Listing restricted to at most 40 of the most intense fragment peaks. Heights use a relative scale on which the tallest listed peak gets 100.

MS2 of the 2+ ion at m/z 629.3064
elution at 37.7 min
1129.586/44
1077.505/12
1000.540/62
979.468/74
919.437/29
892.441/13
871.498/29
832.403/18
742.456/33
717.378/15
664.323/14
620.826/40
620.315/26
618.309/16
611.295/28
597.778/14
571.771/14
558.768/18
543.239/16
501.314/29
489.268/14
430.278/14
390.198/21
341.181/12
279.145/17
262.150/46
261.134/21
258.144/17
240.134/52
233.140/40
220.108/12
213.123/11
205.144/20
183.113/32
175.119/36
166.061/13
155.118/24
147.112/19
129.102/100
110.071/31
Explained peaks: 175.119 -> y1 +R, 262.150 -> y2 +S, 664.323 -> y6, 892.441 -> y8 +EV, 979.468 -> y9 +S, 558.768 -> y10 2+ +H, 279.145 -> b2 +(+42.01)-VH, 261.134 -> b2-H2O, 110.071 -> imm(H)
Leading candidate: (+42.01)-VHSEVSSLDSR - 85%
Chemical formula: C51H84N16O21; Monoisotopic mass: 1256.5997 Da; Precursor error: -1.1 ppm; Cleavages seen: 6 of 10; Taxon: Mus musculus; Residues whose order the peaks leave open: E4-V5, S6-D9

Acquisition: Sample origin: Mus musculus. Jejunum enterocyte lysates (Triton X-100/NP40); lactose-agarose pull-down with on-bead trypsin/LysC digestion, or Gal3-His Ni-NTA pull-down, SDS-PAGE band, in-gel digestion, StageTip desalting; nanoLC-MS/MS on Q Exactive HF-X or Orbitrap Fusion. Recorded for this sample: strain: C57BL/6; material: jejunum enterocytes. The enzyme used for digestion was trypsin. Peptide fragmentation: HCD.